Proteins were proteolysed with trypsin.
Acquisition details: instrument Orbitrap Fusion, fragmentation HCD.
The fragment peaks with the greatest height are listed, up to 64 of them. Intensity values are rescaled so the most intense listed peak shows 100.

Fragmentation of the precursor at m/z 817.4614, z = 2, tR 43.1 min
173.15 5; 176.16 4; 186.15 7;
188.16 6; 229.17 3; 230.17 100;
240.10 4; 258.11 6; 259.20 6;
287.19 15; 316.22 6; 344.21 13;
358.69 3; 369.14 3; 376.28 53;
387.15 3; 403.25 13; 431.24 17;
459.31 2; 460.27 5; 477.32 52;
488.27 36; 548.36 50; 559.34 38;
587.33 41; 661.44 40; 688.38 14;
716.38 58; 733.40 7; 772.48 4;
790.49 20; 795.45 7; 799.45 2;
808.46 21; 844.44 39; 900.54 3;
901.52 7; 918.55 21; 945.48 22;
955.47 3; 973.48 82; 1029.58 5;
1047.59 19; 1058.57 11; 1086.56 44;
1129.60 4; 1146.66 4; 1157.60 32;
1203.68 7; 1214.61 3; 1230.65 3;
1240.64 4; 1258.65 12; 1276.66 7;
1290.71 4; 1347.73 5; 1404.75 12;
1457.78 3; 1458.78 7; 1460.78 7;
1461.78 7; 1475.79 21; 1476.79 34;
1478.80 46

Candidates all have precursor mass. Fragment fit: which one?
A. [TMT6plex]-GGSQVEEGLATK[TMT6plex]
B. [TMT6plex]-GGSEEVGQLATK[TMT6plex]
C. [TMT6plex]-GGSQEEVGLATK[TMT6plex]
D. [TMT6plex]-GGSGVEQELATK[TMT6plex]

Option D.

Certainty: almost certain, 99%
Matched peaks: 376.28 [y1], 477.32 [y2], 548.36 [y3], 661.44 [y4], 790.49 [y5], 918.55 [y6], 1047.59 [y7], 1146.66 [y8], 1203.68 [y9], 1290.71 [y10], 1347.73 [y11], 287.19 [b1], 344.21 [b2], 431.24 [b3], 488.27 [b4], 587.33 [b5], 716.38 [b6], 844.44 [b7], 973.48 [b8], 1086.56 [b9], 1157.60 [b10], 1258.65 [b11], 459.31 [y2-H2O], 772.48 [y5-H2O], 900.54 [y6-H2O], 901.52 [y6-NH3], 1029.58 [y7-H2O], 955.47 [b8-H2O], 1240.64 [b11-H2O], 259.20 [a1], 316.22 [a2], 403.25 [a3], 460.27 [a4], 559.34 [a5], 688.38 [a6], 945.48 [a8], 1058.57 [a9], 1129.60 [a10], 1230.65 [a11], 808.46 [parent-H2O++], 240.10 [EQ-H2O internal], 258.11 [EQ internal], 369.14 [EQE-H2O internal], 387.15 [EQE internal], 230.17 [whole tag]